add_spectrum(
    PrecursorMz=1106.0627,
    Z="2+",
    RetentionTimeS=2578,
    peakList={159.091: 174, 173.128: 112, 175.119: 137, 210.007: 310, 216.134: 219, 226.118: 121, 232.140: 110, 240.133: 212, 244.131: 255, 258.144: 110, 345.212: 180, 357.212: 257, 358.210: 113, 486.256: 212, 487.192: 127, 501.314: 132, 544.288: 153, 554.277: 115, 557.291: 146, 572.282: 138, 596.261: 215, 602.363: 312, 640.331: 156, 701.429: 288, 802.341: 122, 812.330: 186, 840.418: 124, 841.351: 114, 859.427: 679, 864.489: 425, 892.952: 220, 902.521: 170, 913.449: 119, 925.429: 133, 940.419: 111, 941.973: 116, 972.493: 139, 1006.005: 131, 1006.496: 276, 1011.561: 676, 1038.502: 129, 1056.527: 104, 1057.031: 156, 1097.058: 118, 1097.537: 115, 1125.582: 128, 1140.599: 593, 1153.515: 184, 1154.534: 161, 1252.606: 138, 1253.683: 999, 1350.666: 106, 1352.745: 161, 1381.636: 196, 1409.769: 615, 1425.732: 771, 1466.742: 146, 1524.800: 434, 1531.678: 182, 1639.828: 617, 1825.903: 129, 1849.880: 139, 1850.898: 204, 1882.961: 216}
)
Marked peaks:
mz,ion
345.212,y3 +PTK
501.314,y4 +R
602.363,y5 +T
701.429,y6 +V
864.489,y7 +Y
1011.561,y8 +F
1140.599,y9 +E
1253.683,y10 +L
1352.745,y11 +V
1409.769,y12 +G
1524.800,y13 +N(deam)
1639.828,y14 +D
1825.903,y15 +W
913.449,y15++
941.973,y16++ +G
1006.005,y18++ +GA
1056.527,y19++ +T
258.144,b3 +VTG
572.282,b6 +AGW
802.341,b8 +DN(deam)
240.133,b3-H2O
554.277,b6-H2O
841.351,b9-H2O
940.419,b10-H2O
1849.880,b17-NH3
925.429,b17-NH3++
173.128,a2
544.288,a6
1097.058,p-H2O++
1097.537,p-NH3++
159.091,W immonium
1057.031,y19++ isotope
1850.898,b17-NH3 isotope
Leading candidate: VTGAGWDN(deam)GVLEFYVTRPTK [99%]
Matched intensity: 56%; Backbone bonds with an ion: 17 of 19; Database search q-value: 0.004; Protein: MIC2-associated protein M2AP (TGGT1_214940, A0A125YM06); Position in protein: 73-92; Organism: Toxoplasma gondii; Stretches of unproven order: P18-K20

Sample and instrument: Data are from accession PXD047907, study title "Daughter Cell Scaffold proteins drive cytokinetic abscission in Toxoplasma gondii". Sample from Toxoplasma gondii GT1. Experimental condition: material: tachyzoites. Enzymatic digestion was performed using trypsin. The instrument used was Q Exactive.